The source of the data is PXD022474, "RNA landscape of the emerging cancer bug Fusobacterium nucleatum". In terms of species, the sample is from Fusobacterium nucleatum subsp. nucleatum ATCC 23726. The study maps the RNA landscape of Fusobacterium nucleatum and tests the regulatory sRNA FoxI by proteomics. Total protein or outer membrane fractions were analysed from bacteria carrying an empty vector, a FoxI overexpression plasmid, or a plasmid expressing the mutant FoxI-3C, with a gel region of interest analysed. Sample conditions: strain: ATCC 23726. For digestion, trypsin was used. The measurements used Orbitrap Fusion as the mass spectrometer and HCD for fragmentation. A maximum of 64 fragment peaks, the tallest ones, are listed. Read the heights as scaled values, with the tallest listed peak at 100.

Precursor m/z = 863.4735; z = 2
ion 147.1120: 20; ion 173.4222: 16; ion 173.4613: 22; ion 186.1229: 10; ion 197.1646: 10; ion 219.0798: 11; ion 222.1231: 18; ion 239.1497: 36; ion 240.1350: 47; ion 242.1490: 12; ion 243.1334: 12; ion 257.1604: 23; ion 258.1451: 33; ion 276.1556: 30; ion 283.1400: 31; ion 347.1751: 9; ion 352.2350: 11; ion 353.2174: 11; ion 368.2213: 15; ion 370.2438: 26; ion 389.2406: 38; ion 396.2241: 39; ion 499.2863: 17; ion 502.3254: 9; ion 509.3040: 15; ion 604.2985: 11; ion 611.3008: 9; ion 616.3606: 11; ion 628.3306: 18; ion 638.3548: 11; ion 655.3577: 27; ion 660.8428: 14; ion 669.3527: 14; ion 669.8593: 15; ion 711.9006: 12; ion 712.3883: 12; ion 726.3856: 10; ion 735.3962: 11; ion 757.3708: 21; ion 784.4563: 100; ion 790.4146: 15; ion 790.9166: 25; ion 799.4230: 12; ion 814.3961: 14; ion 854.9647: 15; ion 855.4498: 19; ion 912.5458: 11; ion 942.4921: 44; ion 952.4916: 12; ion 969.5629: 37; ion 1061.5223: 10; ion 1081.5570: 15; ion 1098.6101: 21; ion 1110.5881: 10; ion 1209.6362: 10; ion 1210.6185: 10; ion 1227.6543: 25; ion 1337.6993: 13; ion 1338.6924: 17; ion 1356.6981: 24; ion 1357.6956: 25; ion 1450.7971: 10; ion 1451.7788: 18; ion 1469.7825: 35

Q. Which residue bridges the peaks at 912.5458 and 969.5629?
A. Delta = 57.0171; match: glycine (G) (residue mass 57.0215).

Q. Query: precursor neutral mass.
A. The value is 1724.932 Da, the product of (m/z − 1.00728) and 2.

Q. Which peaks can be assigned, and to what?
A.
y1: 147.1120
y2: 276.1556
y3: 389.2406
y4: 502.3254
y5: 616.3606
y7: 784.4563
y8: 912.5458
y9: 969.5629
y10: 1098.6101
y11: 1227.6543
y12: 1356.6981
y13: 1469.7825
y13++: 735.3962
y14++: 799.4230
b2: 257.1604
b3: 370.2438
b4: 499.2863
b5: 628.3306
b6: 757.3708
b7: 814.3961
b8: 942.4921
b10: 1110.5881
b12: 1337.6993
b12++: 669.3527
b13: 1450.7971
b14++: 790.4146
y2-H2O: 258.1451
y11-H2O: 1209.6362
y11-NH3: 1210.6185
y12-H2O: 1338.6924
y12-H2O++: 669.8593
y13-H2O: 1451.7788
y13-H2O++: 726.3856
y14-NH3++: 790.9166
b2-H2O: 239.1497
b2-NH3: 240.1350
b3-H2O: 352.2350
b3-NH3: 353.2174
b5-NH3: 611.3008
b11-NH3++: 604.2985
b12-NH3++: 660.8428
parent-NH3++: 854.9647
internal GK: 186.1229
internal QL: 242.1490
internal LE: 243.1334
internal PAN: 283.1400
internal PANI: 396.2241
internal PANII: 509.3040
y12 13C: 1357.6956

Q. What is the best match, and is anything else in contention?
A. KQLEEEGKPANIIEK (prob. 0.99)